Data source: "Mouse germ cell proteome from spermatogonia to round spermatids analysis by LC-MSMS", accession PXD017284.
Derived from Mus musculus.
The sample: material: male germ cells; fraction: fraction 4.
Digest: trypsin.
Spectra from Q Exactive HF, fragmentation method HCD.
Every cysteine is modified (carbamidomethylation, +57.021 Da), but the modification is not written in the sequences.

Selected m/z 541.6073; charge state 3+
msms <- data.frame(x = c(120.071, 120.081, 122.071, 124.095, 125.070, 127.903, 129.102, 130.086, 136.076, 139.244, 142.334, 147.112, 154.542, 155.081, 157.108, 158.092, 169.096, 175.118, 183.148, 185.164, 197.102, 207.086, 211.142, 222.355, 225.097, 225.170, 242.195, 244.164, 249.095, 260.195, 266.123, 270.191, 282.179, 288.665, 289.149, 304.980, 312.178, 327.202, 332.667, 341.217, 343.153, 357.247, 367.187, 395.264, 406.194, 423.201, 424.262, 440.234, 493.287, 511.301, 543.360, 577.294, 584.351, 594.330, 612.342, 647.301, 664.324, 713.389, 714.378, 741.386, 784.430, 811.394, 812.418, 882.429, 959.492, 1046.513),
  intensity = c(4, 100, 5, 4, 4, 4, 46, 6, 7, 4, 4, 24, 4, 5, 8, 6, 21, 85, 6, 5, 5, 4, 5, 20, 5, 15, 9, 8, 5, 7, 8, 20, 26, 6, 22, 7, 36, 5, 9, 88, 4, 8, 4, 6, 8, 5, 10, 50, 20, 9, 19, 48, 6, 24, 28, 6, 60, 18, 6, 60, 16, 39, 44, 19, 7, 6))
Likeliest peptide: RIPGSTEAFSHQHR (very strong, 99%)
Mods: none
Molecular formula: C69H107N25O21
Precursor error: -4.5 ppm
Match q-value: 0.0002
Precursor neutral mass: 1621.800 Da
Ion assignments: y1 at 175.118; y2 at 312.178; y3 at 440.234; y4 at 577.294; y4++ at 289.149; y5 at 664.324; y5++ at 332.667; y6 at 811.394; y6++ at 406.194; y7 at 882.429; b2 at 270.191; b4 at 424.262; b5 at 511.301; b6 at 612.342; b7 at 741.386; b8 at 812.418; b9 at 959.492; b10 at 1046.513; y1-H2O at 157.108; y1-NH3 at 158.092; y5-NH3 at 647.301; b5-H2O at 493.287; b6-H2O at 594.330; a2 at 242.195; a6 at 584.351; a7 at 713.389; a8 at 784.430; int. PG at 155.081; int. IP-CO at 183.148; int. SH-CO at 197.102; int. SH-H2O at 207.086; int. IP at 211.142; int. SH at 225.097; int. HQ at 266.123; immonium F at 120.081